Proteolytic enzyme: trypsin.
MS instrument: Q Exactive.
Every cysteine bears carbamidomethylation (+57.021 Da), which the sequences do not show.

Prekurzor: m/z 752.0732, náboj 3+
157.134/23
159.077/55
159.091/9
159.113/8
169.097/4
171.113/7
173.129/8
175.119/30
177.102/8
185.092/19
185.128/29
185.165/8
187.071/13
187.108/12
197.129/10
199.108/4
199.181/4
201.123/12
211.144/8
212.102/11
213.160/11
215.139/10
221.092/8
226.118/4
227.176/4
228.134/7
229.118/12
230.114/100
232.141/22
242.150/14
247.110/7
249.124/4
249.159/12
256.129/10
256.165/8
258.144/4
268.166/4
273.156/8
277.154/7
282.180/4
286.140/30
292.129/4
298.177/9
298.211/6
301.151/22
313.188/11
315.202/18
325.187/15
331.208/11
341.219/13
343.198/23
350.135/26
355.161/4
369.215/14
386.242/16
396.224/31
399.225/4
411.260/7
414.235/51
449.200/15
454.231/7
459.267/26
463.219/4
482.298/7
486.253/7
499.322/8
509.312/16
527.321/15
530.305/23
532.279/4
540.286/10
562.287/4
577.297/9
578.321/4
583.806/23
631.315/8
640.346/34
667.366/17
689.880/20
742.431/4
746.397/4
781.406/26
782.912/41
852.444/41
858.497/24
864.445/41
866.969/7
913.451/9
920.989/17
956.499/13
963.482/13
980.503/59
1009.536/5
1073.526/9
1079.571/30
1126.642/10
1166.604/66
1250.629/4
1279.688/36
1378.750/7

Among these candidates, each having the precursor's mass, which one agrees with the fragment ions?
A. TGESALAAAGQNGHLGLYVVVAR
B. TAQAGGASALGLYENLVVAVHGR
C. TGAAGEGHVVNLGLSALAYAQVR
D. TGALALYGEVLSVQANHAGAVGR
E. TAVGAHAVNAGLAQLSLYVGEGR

Answer: D
For the b and y ions, the match counts are 2 for A, 3 for B, 4 for C, 26 for D and 2 for E.

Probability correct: 99%
Fragment annotation: 230.114: b3; 1166.604: y12; 980.503: y10; 159.077: b2; 414.235: b5; 864.445: y17^2; 782.912: y16^2; 852.444: y9; 1279.688: y13; 640.346: y13^2; 396.224: b5-18; 175.119: y1; 1079.571: y11; 286.140: internal-GEV; 185.128: internal-AL; 350.135: internal-YGE; 781.406: y8; 459.267: y5; 343.198: b4; 583.806: y12^2; 530.305: y6; 157.134: internal-AL-28; 232.141: y2; 689.880: y14^2; 315.202: a4; 667.366: y7; 920.989: y18^2; 386.242: a5; 509.312: b6-18; 527.321: b6; 325.187: b4-18; 449.200: internal-YGEV; 242.150: internal-GAL; 956.499: y19^2; 187.071: internal-GE; 963.482: y10-17; 201.123: internal-LS; 187.108: internal-SV; 229.118: internal-EV; 249.159: internal-LY-28; 331.208: y3; 213.160: internal-VL; 212.102: b3-18; 313.188: internal-GALA; 540.286: y11^2; 256.165: internal-ALA; 221.092: internal-YG; 173.129: internal-LS-28; 159.113: internal-SV-28; 185.165: internal-VL-28; 499.322: a6; 277.154: internal-LY; 171.113: internal-AV; 1378.750: y14; 228.134: internal-VQ; 298.211: internal-LAL; 399.225: internal-GEVL; 746.397: p-17^3; 463.219: internal-LYGE; 169.097: internal-SV-18